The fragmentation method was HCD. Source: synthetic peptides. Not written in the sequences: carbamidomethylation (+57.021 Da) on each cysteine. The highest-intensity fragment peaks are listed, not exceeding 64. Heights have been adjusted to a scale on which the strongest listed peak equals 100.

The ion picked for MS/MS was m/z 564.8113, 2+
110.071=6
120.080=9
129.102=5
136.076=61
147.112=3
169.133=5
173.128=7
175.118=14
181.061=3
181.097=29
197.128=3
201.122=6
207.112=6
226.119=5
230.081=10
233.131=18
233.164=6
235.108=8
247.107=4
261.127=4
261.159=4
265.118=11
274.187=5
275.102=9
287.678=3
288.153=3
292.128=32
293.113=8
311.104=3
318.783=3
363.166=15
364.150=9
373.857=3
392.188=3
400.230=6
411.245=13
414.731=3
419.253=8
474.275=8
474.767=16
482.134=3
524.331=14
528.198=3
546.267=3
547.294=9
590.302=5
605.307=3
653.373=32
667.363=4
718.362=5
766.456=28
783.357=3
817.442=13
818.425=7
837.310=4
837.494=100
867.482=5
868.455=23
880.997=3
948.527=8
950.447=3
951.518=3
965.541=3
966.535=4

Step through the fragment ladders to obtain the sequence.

A neutral mass of 1127.608 Da follows from the precursor at m/z 564.8113 with charge 2+.

We read the y series from the C-terminus, starting from water plus a proton (19.018):
y1 175.118: +156.100 = R
y2 274.187: +99.069 = V
y3 411.245: +137.058 = H
y4 524.331: +113.086 = L/I
y5 653.373: +129.042 = E
y6 766.456: +113.083 = L/I
y7 837.494: +71.038 = A
From the final y ion to the whole peptide (MH+): 291.12 = a gap that may be Q + Y (this step gives no order)

Here is the b series, read from the N-terminus and starting from a proton (1.007):
b2 292.128: +291.121 = a gap that may be Q + Y (this step gives no order)
b3 363.166: +71.038 = A

Putting the steps together: {291.121}ALELHVR. This is not a full sequence. Mass does not tell L from I, so L stands for either.

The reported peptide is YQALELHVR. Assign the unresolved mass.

Gap 291.121 -> YQ (291.122)
Whole peptide: calculated 1127.609 Da, measured 1127.608.

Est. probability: 99%
Fragment annotation:
y1 175.118
y2 274.187
y3 411.245
y4 524.331
y5 653.373
y6 766.456
y7 837.494
y7++ 419.253
b2 292.128
b3 363.166
y8-NH3 948.527
y8-H2O++ 474.275
y8-NH3++ 474.767
b2-NH3 275.102
immonium H 110.071
immonium Y 136.076